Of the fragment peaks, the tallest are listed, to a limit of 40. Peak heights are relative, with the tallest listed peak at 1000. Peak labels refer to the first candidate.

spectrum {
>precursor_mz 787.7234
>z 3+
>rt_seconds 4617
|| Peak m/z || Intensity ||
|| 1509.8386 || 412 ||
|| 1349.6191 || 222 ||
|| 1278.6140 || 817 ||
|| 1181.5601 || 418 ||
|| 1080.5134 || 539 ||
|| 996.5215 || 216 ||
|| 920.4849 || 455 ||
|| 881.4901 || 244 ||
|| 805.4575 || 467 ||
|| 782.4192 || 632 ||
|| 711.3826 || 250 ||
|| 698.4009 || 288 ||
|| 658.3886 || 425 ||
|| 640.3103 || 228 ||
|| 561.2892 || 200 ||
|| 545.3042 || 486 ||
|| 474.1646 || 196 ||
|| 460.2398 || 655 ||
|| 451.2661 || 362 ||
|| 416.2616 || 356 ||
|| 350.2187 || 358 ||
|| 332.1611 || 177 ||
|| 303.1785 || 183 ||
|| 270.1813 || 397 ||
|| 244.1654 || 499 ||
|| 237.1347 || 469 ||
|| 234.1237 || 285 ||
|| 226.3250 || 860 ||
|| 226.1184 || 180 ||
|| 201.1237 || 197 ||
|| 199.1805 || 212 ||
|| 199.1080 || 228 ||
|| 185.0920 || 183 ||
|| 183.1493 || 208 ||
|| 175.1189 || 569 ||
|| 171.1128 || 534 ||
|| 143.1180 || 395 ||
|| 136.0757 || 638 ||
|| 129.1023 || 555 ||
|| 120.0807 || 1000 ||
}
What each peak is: y1 at 175.1189, y2 at 303.1785, y3 at 416.2616, y4 at 545.3042, y5 at 658.3886, y6 at 805.4575, y7 at 920.4849, y8 at 1080.5134, y9 at 1181.5601, y10 at 1278.6140, b2 at 237.1347, b3 at 350.2187, b4 at 451.2661, b6 at 711.3826, b7 at 782.4192, b8 at 881.4901, b9 at 996.5215, AV-CO internal at 143.1180, AV internal at 171.1128, SP internal at 185.0920, TP internal at 199.1080, PYA internal at 332.1611, PTC[Carbamidomethyl]D internal at 474.1646, Imm-F at 120.0807, Imm-Y at 136.0757
Assignment: VHLTPYAVDSPTC[Carbamidomethyl]DFLELQR 0.99
Modifications: carbamidomethylation on C13; Formula: C105H161N27O33S; Precursor error: +0.5 ppm; Share of listed intensity explained: 66%; Bond coverage: 17 of 19; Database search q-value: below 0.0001; Protein: Cell cycle and apoptosis regulator 2 (Ccar2, F1LM55); Protein's organism: Rattus norvegicus; Observed mass: 2360.148 Da; Residues whose order the peaks leave open: V1-H2, P5-Y6

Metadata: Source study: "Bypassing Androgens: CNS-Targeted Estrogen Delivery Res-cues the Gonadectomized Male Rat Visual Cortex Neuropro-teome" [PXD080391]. organism=Rattus norvegicus. The study asks how androgen deprivation by orchiectomy changes the visual cortex proteome of male Brown Norway rats. It also tests whether brain-targeted estradiol delivery from DHED prodrug eye drops reverses these changes. The discovery comparison is intact (naive) versus orchiectomized rats, n=5 each; a second set compares orchiectomized rats given DHED or vehicle eye drops for 21 days. Conditions of this sample: strain: Brown Norway; material: visual cortex; treatment: orchiectomy. The digestion used trypsin. What were the spectra measured on? Orbitrap Exploris 480.